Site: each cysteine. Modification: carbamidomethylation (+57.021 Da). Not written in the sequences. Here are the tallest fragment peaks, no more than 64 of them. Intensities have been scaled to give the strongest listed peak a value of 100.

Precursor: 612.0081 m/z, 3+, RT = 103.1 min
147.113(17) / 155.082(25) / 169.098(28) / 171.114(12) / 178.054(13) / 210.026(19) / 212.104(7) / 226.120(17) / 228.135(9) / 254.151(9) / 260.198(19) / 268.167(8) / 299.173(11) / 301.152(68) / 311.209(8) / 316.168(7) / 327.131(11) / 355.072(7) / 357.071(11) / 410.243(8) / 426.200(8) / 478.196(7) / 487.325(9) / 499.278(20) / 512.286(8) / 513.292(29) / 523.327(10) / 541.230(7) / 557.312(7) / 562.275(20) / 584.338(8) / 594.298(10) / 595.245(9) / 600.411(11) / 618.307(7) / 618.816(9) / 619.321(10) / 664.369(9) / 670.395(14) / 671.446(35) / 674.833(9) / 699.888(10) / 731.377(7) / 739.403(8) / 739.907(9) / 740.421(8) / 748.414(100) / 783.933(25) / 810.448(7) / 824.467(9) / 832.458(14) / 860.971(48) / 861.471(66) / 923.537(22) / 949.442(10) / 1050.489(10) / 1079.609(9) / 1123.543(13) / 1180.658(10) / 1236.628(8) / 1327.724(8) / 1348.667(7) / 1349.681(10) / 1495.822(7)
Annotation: 147.113 = y1 +K, 260.198 = y2 +I, 487.325 = y4 +NI, 600.411 = y5 +L, 671.446 = y6 +A, 1079.609 = y10, 1180.658 = y11 +T, 1327.724 = y12 +F, 664.369 = y12 2+, 699.888 = y13 2+ +A, 1495.822 = y14 +P, 748.414 = y14 2+, 783.933 = y15 2+ +A, 832.458 = y16 2+ +P, 860.971 = y17 2+ +G, 171.114 = b2 +IG, 268.167 = b3 +P, 949.442 = b10, 1050.489 = b11 +T, 739.403 = y14-H2O 2+, 739.907 = y14-NH3 2+, 226.120 = int GPA, 299.173 = int ALN, 316.168 = int PAF, 861.471 = y17 2+ 13C
Sequences that fit:
* IGPAPAFTGDTIALNIIK plus a sodium ion in place of a proton (+21.982 Da), site not determined (fairly confident)
From protein: Fibulin-2 (FBLN2, P98095) | Protein's organism: Homo sapiens

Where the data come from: Organism of origin: Homo sapiens. Experimental condition: material: decellularized lung tissue. Digestion: trypsin. Instrument: Orbitrap Fusion Lumos; fragmentation: HCD.